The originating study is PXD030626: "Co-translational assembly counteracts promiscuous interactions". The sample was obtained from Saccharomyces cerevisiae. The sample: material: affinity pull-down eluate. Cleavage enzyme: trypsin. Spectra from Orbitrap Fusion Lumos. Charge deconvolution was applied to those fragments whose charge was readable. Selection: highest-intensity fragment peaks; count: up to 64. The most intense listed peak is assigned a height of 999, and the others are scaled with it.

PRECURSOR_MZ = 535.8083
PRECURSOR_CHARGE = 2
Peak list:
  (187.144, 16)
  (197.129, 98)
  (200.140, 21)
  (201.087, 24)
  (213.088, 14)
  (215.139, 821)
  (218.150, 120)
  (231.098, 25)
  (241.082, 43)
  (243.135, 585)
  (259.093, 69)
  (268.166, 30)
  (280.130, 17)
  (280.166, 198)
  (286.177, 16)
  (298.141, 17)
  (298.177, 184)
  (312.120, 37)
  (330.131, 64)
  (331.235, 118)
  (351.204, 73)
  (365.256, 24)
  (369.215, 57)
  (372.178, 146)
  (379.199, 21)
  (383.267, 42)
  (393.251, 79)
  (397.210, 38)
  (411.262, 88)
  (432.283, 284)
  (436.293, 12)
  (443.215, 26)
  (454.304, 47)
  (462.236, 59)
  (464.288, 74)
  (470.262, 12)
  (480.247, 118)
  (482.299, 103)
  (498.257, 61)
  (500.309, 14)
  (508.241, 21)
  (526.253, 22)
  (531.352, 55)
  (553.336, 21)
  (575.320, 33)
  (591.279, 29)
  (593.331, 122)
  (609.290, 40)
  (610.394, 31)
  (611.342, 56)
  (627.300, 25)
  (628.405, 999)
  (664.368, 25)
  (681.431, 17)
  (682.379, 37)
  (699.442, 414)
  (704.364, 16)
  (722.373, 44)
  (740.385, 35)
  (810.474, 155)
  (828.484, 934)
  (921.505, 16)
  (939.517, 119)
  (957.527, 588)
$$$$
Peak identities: y2 +AK = 218.15; y3 +I = 331.24; y4 +T = 432.28; y5 +V = 531.35; y6 +P = 628.41; y7 +A = 699.44; y8 +E = 828.48; y9 +E = 957.53; b2 +IE = 243.14; b3 +E = 372.18; b4 +A = 443.22; b7 +PVT = 740.39; y2-H2O = 200.14; y6-H2O = 610.39; y7-H2O = 681.43; y8-H2O = 810.47; y9-H2O = 939.52; y9-H2O^2 = 470.26; b7-H2O = 722.37; a2 = 215.14; PV internal = 197.13; EA internal = 201.09; EE-CO internal = 231.10; EE-H2O internal = 241.08; EE internal = 259.09; APV internal = 268.17; EAP-H2O internal = 280.13; PVT-H2O internal = 280.17; TIA internal = 286.18; EAP internal = 298.14; PVT internal = 298.18; EEA-H2O internal = 312.12; EEA internal = 330.13; APVT internal = 369.22; EAPV internal = 397.21; PVTI internal = 411.26; PVTIA internal = 482.30
Interpretation: IEEAPVTIAK
Estimated probability: 0.99
Other contenders: none
Elemental formula: C48H83N11O16; Calculated mass: 1069.6019 Da; Precursor mass error: +0.1 ppm; Bonds covered: 8 of 9; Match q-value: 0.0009; From protein: Acetyl-CoA carboxylase (ACC1, Q00955); Residues: 329-338; Observed mass: 1069.602 Da; Order not fixed by the main ion series: A9-K10